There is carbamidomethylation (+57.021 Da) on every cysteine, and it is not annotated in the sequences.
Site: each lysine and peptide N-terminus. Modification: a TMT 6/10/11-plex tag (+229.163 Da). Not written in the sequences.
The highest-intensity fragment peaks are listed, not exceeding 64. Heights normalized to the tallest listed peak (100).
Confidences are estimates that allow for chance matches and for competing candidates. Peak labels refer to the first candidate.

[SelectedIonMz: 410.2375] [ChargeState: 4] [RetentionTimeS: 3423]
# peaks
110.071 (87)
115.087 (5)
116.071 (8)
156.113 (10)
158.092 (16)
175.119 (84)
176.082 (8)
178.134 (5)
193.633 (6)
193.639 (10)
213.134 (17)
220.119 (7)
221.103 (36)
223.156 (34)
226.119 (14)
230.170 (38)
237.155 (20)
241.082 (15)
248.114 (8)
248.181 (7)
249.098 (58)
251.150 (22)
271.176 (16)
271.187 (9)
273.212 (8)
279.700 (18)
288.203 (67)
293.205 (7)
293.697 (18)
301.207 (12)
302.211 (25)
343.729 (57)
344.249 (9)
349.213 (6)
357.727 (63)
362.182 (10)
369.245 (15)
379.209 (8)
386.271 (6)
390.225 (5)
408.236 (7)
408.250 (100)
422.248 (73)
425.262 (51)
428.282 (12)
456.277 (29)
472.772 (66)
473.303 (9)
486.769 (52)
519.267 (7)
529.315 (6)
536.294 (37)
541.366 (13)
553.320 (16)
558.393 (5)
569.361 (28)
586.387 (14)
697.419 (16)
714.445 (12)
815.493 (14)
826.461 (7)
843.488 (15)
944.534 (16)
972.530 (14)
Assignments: 175.12 y1; 288.20 y2; 425.26 y3; 213.13 y3 2+; 553.32 y4; 386.27 b1; 193.64 b1 2+; 473.30 b2; 237.16 b2 2+; 586.39 b3; 293.70 b3 2+; 714.45 b4; 357.73 b4 2+; 843.49 b5; 422.25 b5 2+; 972.53 b6; 486.77 b6 2+; 158.09 y1-NH3; 271.18 y2-NH3; 408.24 y3-NH3; 536.29 y4-NH3; 456.28 b2-NH3; 569.36 b3-NH3; 697.42 b4-NH3; 349.21 b4-NH3 2+; 826.46 b5-NH3; 558.39 a3; 815.49 a5; 944.53 a6; 223.16 HL-CO internal; 251.15 HL internal; 379.21 LQH internal; 110.07 immonium H; 230.17 intact tag
Potential peptides:
* RSIQEELQHLR: near certain, 99%
Precursor error: -0.2 ppm
Bond coverage: 10 of 10
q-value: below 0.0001
Taxon: Mus musculus

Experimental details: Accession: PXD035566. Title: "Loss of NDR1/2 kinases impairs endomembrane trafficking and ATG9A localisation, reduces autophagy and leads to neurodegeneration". Species sampled: Mus musculus. Cleavage enzyme: trypsin. Which instrument and fragmentation? Orbitrap Eclipse and HCD.